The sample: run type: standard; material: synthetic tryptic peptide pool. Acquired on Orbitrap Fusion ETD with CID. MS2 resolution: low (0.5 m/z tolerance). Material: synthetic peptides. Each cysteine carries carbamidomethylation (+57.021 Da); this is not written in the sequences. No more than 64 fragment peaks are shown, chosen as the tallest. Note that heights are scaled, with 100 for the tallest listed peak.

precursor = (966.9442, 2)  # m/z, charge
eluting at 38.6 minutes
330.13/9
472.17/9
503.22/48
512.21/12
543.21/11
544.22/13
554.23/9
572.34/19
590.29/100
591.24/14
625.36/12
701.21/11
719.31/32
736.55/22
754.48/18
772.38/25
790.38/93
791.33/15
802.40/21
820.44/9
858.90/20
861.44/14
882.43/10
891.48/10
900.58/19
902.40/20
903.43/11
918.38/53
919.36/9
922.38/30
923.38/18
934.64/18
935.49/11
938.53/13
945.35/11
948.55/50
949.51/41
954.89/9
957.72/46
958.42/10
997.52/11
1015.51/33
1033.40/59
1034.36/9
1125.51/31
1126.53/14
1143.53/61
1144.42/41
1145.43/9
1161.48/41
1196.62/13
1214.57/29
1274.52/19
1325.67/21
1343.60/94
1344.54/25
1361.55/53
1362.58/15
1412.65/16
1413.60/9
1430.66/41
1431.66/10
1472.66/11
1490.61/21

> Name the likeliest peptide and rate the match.
SEILESLQDGAAESPYSH, 99%

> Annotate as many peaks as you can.
y4+ 503.22
y5+ 590.29
y6+ 719.31
y7+ 790.38
y8+ 861.44
y9+ 918.38
y10+ 1033.40
y11+ 1161.48
y12+ 1274.52
y13+ 1361.55
y14+ 1490.61
y15++ 802.40
y16++ 858.90
b3+ 330.13
b5+ 572.34
b7+ 772.38
b8+ 900.58
b9+ 1015.51
b11+ 1143.53
b12+ 1214.57
b13+ 1343.60
b14+ 1430.66
y6-H2O+ 701.21
y14-H2O+ 1472.66
b5-H2O+ 554.23
b7-H2O+ 754.48
b8-H2O+ 882.43
b9-H2O+ 997.52
b11-H2O+ 1125.51
b12-H2O+ 1196.62
b13-H2O+ 1325.67
b14-H2O+ 1412.65
a5+ 544.22
precursor-H2O++ 957.72
y5+ iso1 591.24
y7+ iso1 791.33
y9+ iso1 919.36
y10+ iso1 1034.36
b11+ iso1 1144.42
y13+ iso1 1362.58
b14+ iso1 1431.66

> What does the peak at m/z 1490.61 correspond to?
Peak at m/z 1490.61, assigned y14+: the last 14 residues (ESLQDGAAESPYSH), charge 1+.

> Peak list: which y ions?
y4, y5, y6, y7, y8, y9, y10, y11, y12, y13, y14, y15 and y16.